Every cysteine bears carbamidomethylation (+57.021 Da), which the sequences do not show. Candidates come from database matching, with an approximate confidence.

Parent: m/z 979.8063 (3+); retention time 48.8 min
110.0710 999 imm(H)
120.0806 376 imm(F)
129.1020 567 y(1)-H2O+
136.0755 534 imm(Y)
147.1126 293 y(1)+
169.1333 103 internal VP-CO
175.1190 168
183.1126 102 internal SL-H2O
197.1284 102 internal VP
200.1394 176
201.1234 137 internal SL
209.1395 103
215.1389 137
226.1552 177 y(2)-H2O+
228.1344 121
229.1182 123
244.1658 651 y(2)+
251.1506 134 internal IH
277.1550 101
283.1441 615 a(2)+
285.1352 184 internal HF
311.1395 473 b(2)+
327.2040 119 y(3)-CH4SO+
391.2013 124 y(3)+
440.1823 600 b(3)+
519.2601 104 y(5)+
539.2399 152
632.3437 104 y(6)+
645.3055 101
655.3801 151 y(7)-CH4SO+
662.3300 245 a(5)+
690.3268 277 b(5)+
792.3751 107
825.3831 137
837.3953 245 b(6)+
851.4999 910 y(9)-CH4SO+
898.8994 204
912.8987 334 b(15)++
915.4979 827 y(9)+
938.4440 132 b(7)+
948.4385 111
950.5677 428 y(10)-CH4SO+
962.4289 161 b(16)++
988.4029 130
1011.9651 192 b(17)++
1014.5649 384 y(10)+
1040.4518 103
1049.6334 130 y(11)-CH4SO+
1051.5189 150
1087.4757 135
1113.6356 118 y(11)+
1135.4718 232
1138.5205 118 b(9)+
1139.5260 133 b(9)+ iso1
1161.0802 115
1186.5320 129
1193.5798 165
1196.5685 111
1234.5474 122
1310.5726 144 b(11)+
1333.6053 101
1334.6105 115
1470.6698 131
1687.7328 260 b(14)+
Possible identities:
1) YFEIHFTAEGDFTEHVVPVSLGAM(ox)PK, confident
Molecular formula: C136H197N31O40S
Calculated monoisotopic mass: 2936.4055 Da
Mass error: -2.9 ppm
Share of listed intensity explained: 77%
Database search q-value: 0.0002
Measured neutral mass: 2936.397 Da

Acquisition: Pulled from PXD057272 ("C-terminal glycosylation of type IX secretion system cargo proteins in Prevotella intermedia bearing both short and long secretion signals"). Sample from Prevotella intermedia ATCC 25611 = DSM 20706. Sample details: strain: ATCC 25611; medium: brain-heart infusion and tryptic soy broth with hemin, vitamin K and cysteine; time: 24 h growth. The digesting enzyme was trypsin. These spectra were measured on Orbitrap Fusion Lumos.